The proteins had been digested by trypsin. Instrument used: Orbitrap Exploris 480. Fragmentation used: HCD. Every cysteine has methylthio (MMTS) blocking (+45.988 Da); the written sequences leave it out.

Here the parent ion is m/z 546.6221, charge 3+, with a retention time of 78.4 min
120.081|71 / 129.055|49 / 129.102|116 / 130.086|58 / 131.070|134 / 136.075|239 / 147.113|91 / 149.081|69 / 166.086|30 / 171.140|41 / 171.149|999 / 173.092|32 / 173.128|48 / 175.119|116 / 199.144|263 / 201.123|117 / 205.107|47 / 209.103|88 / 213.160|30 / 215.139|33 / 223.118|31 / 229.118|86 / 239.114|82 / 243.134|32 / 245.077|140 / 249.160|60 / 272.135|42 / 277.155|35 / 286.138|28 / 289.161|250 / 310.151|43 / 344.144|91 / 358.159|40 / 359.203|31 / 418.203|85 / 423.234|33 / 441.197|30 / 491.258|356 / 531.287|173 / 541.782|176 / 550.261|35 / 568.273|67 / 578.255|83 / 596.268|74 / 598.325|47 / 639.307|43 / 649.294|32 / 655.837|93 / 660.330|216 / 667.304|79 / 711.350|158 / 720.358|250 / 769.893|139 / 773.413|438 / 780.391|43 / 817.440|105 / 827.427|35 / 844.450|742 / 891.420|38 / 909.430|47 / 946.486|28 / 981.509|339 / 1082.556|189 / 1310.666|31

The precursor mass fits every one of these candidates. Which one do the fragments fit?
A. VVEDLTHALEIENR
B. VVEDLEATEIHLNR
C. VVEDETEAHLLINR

Option A, VVEDLTHALEIENR.

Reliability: confident, 99%
Assigned peaks: y1+ = 175.119; y2+ = 289.161; y3+ = 418.203; y4+ = 531.287; y5+ = 660.330; y6+ = 773.413; y7+ = 844.450; y8+ = 981.509; y8++ = 491.258; y9+ = 1082.556; y9++ = 541.782; y10++ = 598.325; y11+ = 1310.666; y11++ = 655.837; y12++ = 720.358; y13++ = 769.893; b2+ = 199.144; y2-NH3+ = 272.135; y7-NH3+ = 827.427; y12-H2O++ = 711.350; a2+ = 171.149; int VE-CO = 201.123; int HA = 209.103; int LT = 215.139; int VE = 229.118; int TH = 239.114; int LE = 243.134; int ED = 245.077; int THA = 310.151; int VED = 344.144; int EDL = 358.159; int LTHA = 423.234